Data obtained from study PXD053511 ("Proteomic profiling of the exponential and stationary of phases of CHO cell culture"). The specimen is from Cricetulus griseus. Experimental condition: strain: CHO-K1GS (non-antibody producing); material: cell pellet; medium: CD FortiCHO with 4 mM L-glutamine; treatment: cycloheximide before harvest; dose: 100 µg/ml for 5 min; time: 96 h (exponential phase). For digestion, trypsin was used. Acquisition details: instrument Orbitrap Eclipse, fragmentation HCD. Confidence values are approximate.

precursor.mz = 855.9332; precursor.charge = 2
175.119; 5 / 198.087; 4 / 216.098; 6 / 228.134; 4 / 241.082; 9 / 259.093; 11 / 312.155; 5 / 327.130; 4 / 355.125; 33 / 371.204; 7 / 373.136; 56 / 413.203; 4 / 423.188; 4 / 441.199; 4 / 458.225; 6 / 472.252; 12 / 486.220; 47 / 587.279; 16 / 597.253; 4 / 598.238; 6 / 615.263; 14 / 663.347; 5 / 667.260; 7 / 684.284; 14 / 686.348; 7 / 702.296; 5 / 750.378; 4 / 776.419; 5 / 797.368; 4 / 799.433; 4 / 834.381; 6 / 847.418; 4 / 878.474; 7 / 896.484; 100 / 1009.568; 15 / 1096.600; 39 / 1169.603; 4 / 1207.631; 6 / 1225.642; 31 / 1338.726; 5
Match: (fo)-ETNLESLPLVDTHSK
Estimated probability: 85%
Mods: formylation on the N-terminus
Monoisotopic mass: 1709.8472 Da
Precursor mass error: +2.7 ppm
Explained intensity: 91%
From protein: Vimentin (VIM, P48670)
Species: Cricetulus griseus
Peak identities: 896.484 y8 | 373.136 b3 | 486.220 b4 | 1096.600 y10 | 355.125 b3-H2O | 1225.642 y11 | 587.279 y5 | 1009.568 y9 | 615.263 b5 | 684.284 b6-H2O | 472.252 y4 | 259.093 b2 | 241.082 b2-H2O | 371.204 y3 | 878.474 y8-H2O | 686.348 y6 | 458.225 a4 | 216.098 int TN | 598.238 b5-NH3 | 1207.631 y11-H2O | 1338.726 y12 | 663.347 int PLVDTH | 702.296 b6 | 797.368 b7-H2O | 198.087 int TN-H2O | 799.433 y7 | 228.134 int NL | 597.253 b5-H2O | 847.418 prec-NH3 2+